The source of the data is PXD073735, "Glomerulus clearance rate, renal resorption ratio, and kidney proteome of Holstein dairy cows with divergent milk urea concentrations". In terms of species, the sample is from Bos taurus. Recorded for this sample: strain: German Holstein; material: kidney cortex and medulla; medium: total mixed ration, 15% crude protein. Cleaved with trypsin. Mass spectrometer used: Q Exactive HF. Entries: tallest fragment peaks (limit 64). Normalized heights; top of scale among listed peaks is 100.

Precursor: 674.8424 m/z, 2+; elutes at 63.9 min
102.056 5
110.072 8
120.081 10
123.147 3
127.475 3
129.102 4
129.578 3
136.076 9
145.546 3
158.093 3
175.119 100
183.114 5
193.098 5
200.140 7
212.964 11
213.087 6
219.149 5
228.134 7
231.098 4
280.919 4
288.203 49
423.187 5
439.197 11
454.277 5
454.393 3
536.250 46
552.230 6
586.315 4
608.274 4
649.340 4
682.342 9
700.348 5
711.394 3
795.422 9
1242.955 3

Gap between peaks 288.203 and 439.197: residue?
The residue matching the gap of 150.994 is cysteine (C) with trioxidation, residue mass 150.994.

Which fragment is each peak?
{"175.12": "y1", "288.20": "y2", "439.20": "y3", "536.25": "y4", "649.34": "y5", "228.13": "b2", "700.35": "b6", "158.09": "y1-17", "682.34": "b6-18", "795.42": "b7-18", "200.14": "a2", "213.09": "internal-ET-18", "231.10": "internal-ET", "102.06": "immonium E"}

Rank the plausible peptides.
1) QVETELLPC[+47.9847]LR (strong, 90%)

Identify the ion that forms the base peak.
The annotation at m/z 175.119 is y1, which stands for the last residue (R), charge 1+.

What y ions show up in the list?
y1, y2, y3, y4 and y5.

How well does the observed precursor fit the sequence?
The calculated m/z equals 674.8425; accordingly, the error equals -0.1 ppm.